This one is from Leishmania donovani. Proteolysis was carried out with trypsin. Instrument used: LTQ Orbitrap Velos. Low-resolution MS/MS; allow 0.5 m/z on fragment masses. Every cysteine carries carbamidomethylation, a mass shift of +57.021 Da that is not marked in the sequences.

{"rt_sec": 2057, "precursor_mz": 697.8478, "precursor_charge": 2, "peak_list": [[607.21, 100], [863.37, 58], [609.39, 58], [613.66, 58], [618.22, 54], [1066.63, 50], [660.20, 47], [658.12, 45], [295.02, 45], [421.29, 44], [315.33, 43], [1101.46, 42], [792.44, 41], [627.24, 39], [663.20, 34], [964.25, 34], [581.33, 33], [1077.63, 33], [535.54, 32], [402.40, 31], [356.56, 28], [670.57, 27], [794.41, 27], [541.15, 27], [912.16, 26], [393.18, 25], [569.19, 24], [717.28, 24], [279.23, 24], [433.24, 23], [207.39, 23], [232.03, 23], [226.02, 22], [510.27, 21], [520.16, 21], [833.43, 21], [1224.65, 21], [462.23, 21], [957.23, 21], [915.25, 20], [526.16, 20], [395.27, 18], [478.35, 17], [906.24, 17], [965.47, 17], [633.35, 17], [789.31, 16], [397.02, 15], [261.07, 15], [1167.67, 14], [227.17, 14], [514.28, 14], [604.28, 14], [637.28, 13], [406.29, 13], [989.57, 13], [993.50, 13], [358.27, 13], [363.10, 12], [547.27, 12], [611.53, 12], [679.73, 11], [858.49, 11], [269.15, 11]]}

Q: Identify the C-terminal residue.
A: Arginine, written R.

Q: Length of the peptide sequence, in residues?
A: 14 residues long.

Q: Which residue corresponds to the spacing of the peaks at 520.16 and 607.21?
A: The gap comes to 87.05. The residue that fits is serine (S), residue mass 87.03.

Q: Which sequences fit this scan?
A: VAPYTANASNSSGR
ID confidence: 90%
Other candidates: none found

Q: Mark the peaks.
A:
y2 232.03
y4 406.29
b5-H2O 514.28
y5 520.16
y6 607.21
b7 717.28
y8 792.44
b9-NH3 858.49
y9 863.37
y10 964.25
b10 989.57
y12 1224.65